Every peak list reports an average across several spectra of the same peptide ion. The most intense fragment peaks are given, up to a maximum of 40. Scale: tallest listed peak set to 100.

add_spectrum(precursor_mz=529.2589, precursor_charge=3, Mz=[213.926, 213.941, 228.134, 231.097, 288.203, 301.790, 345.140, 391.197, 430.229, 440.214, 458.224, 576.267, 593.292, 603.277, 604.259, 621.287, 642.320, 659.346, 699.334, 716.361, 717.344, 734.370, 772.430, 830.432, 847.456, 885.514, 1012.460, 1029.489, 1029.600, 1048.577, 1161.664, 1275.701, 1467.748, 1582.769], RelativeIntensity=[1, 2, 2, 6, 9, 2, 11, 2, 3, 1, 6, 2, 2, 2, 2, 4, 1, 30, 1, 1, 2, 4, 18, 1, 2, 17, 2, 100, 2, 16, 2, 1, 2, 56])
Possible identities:
1. TENLYILPASQT[Phospho]R (0.45)
2. TENLYILPAS[Phospho]QTR (0.40)
Annotation under the best match: b2 = 231.097, b3 = 345.140, b4 = 458.224, b5 = 621.287, b6 = 734.370, b7 = 847.456, b4-H2O = 440.214, b5-H2O = 603.277, b5-NH3 = 604.259, b6-H2O = 716.361, b6-NH3 = 717.344, b7-NH3 = 830.432, a4 = 430.229, a5 = 593.292

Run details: Biological source: Escherichia coli. Fragmentation: HCD.